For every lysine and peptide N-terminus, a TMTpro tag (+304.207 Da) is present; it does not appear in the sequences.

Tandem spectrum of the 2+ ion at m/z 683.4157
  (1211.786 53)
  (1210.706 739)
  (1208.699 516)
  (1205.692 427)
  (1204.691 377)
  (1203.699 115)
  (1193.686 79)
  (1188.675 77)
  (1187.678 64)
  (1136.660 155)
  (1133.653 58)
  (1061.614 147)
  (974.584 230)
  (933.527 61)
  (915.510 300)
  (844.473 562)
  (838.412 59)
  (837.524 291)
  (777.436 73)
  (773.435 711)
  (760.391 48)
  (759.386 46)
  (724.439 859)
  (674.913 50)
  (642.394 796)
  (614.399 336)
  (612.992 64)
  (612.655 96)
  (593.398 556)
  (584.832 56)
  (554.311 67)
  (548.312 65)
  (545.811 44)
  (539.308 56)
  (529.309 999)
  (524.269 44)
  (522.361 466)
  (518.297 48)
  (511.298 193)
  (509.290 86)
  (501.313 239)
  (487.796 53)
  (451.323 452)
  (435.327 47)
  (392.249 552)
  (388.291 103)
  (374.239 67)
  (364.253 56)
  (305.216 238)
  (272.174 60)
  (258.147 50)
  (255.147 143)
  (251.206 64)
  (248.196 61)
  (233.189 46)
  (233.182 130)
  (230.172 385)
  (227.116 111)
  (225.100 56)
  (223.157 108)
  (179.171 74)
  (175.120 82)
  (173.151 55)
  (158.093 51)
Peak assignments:
mz,ion
451.323,y1 +K
522.361,y2 +A
593.398,y3 +A
724.439,y4 +M
837.524,y5 +I
974.584,y6 +H
487.796,y6^2
392.249,b1 +S
529.309,b2 +H
642.394,b3 +I
773.435,b4 +M
844.473,b5 +A
915.510,b6 +A
511.298,b2-H2O
364.253,a1
501.313,a2
614.399,a3
305.216,whole tag
ID: SHIMAAK - 99%
Molecular formula: C48[13C]14H106N12[15N]4O15S
Theoretical neutral mass: 1364.8095 Da
Precursor mass error: +5.3 ppm
Matched intensity: 59%
Backbone bonds with an ion: 6 of 6
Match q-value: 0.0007
Protein match: T-complex protein 1 subunit epsilon (Cct5, P80316)
Protein positions: 36-42
Taxon: Mus musculus
Neutral mass: 1364.817 Da

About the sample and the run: Sample origin: Mus musculus. The study examines how protein solubility changes in the mouse hippocampus during aging, profiling soluble and insoluble protein fractions. Samples from different ages and fractions were labelled with 18-plex TMT, pooled, and fractionated by basic pH reverse phase chromatography, so each run holds all conditions. Experimental condition: run type: fraction series; material: hippocampus; fraction: 7. The protease here was trypsin. Note that the data were acquired on Orbitrap Exploris 480 with HCD fragmentation.